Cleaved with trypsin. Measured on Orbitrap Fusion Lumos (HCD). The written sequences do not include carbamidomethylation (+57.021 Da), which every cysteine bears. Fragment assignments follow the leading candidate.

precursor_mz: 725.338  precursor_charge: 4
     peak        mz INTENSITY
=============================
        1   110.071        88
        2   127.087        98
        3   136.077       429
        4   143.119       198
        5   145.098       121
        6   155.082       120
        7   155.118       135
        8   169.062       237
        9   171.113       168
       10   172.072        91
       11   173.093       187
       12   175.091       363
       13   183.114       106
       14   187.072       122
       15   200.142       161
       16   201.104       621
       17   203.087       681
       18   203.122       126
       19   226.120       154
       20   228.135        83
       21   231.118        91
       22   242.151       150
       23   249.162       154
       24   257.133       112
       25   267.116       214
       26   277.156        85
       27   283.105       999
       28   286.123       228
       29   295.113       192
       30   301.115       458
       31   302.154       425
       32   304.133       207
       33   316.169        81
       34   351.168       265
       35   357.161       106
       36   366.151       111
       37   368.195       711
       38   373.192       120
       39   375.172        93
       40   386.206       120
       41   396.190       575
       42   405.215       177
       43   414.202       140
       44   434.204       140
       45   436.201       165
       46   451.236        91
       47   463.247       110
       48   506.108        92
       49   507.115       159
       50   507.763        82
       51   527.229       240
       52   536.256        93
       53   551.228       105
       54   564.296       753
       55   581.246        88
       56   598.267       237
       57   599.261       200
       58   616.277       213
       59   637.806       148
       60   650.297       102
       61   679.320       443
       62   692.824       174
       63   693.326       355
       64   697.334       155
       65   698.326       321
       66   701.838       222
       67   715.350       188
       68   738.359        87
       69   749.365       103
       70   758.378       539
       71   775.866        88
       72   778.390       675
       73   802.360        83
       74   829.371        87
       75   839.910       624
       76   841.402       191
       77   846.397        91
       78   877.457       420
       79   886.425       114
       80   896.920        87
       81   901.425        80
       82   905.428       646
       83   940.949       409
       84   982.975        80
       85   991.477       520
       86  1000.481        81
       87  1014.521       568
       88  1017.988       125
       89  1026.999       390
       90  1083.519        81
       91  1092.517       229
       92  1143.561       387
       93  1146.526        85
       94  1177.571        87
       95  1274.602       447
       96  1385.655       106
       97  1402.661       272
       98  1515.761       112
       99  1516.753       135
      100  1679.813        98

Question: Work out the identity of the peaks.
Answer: y3 +CRK (463.247), y4 +T (564.296), y5 +D (679.320), y6 +V (778.390), y7 +V (877.457), y8 +H (1014.521), y8++ (507.763), y9 +E (1143.561), y10 +M (1274.602), y10++ (637.806), y11 +Q (1402.661), y11++ (701.838), y12 +L (1515.761), y12++ (758.378), y13++ +Y (839.910), y14++ +M (905.428), y15++ +A (940.949), y16++ +T (991.477), y17++ +A (1026.999), y18++ +M (1092.517), y20++ +AV (1177.571), b2 +EG (187.072), b3 +N (301.115), b4 +I (414.202), b6 +MA (616.277), b7 +V (715.350), b8 +M (846.397), y11-NH3 (1385.655), y11-H2O++ (692.824), y11-NH3++ (693.326), y12-H2O++ (749.365), y14-NH3++ (896.920), y17-H2O++ (1017.988), y18-H2O++ (1083.519), b2-H2O (169.062), b3-H2O (283.105), b4-H2O (396.190), b5-H2O (527.229), b6-H2O (598.267), b6-NH3 (599.261), b7-H2O (697.334), b7-NH3 (698.326), b8-NH3 (829.371), a4 (386.206), internal AV-CO (143.119), internal AT-CO (145.098), internal AT-H2O (155.082), internal AV (171.113), internal GN (172.072), internal AT (173.093), internal MA-CO (175.091), internal NI-CO (200.142), internal MA (203.087), internal VM-CO (203.122), internal NI (228.135), internal VM (231.118), internal LQ (242.151), internal YL-CO (249.162), internal MY-CO (267.116), internal YL (277.156), internal MAT-H2O (286.123), internal MY (295.113), internal MAV (302.154), internal MAT (304.133), internal IMA (316.169), internal AMY (366.151), internal LQM (373.192), internal MATA (375.172), internal YLQ (405.215), internal MYLQ (536.256), imm H (110.071), imm Y (136.077), y12 M+1 (1516.753)

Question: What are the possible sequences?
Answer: EGNIMAVMATAMYLQMEHVVDTCRK [very likely]

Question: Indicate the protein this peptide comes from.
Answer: B-cell lymphoma 6 protein (BCL6, P41182), residues 99 to 123.

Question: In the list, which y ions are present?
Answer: y3, y4, y5, y6, y7, y8, y9, y10, y11, y12, y13, y14, y15, y16, y17, y18 and y20.

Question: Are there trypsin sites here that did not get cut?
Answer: Missed after R24; count 1.

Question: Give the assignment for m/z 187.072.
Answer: m/z 187.072 corresponds to b2, i.e. the first 2 residues (EG), charge 1+.